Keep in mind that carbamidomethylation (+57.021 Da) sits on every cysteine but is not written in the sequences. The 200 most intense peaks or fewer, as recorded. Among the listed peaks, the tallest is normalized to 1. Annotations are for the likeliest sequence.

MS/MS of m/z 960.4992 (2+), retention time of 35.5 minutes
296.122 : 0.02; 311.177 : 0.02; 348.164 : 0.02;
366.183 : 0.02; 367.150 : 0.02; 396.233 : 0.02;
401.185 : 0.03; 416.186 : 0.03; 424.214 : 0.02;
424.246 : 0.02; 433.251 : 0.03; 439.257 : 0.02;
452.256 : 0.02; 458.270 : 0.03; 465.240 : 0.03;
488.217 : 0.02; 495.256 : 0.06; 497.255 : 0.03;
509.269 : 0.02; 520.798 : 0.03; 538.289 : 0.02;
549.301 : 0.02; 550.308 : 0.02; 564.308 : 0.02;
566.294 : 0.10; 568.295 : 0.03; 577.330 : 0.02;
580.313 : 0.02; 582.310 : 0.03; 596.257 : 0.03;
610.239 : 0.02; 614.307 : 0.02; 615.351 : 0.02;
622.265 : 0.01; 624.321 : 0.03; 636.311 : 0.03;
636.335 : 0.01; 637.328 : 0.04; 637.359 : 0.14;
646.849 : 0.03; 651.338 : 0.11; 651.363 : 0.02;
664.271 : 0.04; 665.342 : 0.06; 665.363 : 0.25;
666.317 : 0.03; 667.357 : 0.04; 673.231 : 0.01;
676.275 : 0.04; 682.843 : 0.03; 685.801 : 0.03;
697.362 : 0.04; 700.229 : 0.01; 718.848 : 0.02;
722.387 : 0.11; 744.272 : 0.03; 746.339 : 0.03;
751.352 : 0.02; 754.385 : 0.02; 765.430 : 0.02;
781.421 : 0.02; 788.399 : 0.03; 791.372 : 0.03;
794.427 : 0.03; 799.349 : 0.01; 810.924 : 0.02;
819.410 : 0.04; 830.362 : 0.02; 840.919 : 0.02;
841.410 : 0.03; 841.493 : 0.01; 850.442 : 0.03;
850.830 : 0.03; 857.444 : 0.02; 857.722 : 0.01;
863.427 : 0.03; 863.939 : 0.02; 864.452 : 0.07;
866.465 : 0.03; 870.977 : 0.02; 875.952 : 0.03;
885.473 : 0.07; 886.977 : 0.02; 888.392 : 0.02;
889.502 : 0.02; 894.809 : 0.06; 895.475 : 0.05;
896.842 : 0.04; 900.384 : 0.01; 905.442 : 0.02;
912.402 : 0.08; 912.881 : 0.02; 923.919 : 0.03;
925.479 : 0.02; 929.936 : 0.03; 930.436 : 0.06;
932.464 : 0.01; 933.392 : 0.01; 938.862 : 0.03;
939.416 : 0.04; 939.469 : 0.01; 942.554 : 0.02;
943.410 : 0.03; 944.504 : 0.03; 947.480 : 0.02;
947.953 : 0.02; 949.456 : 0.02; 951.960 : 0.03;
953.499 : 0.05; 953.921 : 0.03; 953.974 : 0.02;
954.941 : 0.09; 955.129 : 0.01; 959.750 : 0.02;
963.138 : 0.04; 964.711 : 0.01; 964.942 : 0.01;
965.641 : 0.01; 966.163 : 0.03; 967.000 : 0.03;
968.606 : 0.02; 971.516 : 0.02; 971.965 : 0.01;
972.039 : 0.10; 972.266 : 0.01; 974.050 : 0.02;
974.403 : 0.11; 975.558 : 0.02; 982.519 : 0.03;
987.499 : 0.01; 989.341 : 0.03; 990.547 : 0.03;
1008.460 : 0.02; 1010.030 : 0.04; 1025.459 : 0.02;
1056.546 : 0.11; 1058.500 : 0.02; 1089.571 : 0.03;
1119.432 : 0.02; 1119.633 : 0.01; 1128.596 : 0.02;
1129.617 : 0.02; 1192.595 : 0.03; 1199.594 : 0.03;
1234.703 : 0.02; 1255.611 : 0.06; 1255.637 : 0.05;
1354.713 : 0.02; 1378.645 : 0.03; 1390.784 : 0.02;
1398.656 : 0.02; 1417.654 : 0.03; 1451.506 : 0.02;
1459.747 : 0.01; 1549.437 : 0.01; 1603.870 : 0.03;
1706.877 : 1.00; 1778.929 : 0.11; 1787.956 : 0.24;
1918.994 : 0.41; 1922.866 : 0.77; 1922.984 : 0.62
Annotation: {"1056.546": "y10", "1255.637": "y13", "1354.713": "y14", "1706.877": "y18", "311.177": "b4", "495.256": "b6", "566.294": "b7", "665.363": "b8", "722.387": "b9", "864.452": "b11", "614.307": "y6-H2O", "509.269": "internal PPSAVG"}
Interpretation: AAAPPSAVGAAPPMVAEGDLK
Chance of being right: 90%
Mods: none
Monoisotopic mass: 1918.9822 Da
Bonds covered: 7 of 20
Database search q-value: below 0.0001
Protein match: ABC transporter ATP-binding protein (CCNA_01985, A0A0H3CAU5)
Species: Caulobacter vibrioides
Order not shown by the fragments: P5-S6, P12-K21

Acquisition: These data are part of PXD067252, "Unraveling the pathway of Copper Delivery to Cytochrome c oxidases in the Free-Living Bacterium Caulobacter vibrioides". Species of origin: Caulobacter vibrioides NA1000. Experimental condition: strain: NA1000; material: whole cells. Proteins were cut into peptides with trypsin. Analysis was carried out on timsTOF Pro.